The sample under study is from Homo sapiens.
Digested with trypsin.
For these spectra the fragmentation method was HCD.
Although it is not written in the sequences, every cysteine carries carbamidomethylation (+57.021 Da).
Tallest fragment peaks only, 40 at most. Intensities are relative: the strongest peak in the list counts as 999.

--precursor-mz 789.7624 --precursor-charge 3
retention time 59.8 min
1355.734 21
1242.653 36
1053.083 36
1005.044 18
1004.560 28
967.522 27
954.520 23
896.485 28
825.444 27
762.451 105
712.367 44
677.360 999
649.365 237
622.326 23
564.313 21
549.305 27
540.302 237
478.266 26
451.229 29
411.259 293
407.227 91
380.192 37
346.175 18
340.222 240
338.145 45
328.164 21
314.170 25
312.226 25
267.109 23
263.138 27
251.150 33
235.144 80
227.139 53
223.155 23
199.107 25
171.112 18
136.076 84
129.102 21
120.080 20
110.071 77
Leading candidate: YHGWIVQKIFQAALYAAPYK
Est. probability: 0.90
Also possible: -
Formula: C117H167N27O26 | Monoisotopic mass: 2366.2576 Da | Explained intensity: 16% | Protein's organism: Homo sapiens | Neutral mass: 2366.265 Da | Stretches of unproven order: Y1-K8, F10-Q11, P18-K20
Annotation: 110.071: immonium H; 120.080: immonium F; 129.102: y1-18; 136.076: immonium Y; 407.227: y3; 478.266: y4; 549.305: y5; 712.367: y6; 825.444: y7; 896.485: y8; 967.522: y9; 1242.653: y11; 1355.734: y12